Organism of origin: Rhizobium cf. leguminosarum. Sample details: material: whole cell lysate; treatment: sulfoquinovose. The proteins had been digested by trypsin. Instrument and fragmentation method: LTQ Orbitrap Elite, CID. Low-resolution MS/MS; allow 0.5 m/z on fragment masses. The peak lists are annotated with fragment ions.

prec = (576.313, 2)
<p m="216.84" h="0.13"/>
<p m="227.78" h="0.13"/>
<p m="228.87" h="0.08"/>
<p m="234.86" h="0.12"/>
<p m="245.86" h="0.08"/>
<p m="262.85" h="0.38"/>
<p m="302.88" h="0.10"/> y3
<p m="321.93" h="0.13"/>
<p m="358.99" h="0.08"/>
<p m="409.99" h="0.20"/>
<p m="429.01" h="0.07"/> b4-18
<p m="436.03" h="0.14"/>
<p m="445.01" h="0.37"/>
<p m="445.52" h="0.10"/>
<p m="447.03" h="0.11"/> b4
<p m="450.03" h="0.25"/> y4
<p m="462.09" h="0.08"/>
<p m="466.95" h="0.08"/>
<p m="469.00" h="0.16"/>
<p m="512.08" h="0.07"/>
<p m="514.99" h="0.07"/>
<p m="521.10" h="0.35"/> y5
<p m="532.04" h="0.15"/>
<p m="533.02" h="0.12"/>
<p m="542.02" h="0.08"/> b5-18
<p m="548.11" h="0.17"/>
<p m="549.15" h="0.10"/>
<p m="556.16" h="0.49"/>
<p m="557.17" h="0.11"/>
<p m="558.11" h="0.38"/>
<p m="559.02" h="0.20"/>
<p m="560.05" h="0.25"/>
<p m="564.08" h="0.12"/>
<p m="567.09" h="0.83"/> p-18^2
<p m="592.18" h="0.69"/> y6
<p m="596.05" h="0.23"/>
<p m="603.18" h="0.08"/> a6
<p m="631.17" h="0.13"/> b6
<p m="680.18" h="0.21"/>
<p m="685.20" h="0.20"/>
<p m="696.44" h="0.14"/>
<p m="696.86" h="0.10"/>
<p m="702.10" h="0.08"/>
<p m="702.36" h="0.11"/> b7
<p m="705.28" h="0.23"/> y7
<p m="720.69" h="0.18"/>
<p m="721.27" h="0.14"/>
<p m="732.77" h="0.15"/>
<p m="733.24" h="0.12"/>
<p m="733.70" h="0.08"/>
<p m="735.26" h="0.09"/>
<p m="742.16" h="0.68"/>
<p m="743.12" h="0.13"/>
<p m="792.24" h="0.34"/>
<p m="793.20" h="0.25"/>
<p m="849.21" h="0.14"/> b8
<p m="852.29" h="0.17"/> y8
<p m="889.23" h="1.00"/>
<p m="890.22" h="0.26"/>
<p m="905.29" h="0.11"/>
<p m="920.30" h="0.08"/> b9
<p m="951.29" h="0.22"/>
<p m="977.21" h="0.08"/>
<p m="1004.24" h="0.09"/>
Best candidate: LGEFLAAFAGR, fair / IGEFLAAFAGR, speculative
Leucine and isoleucine cannot be told apart here.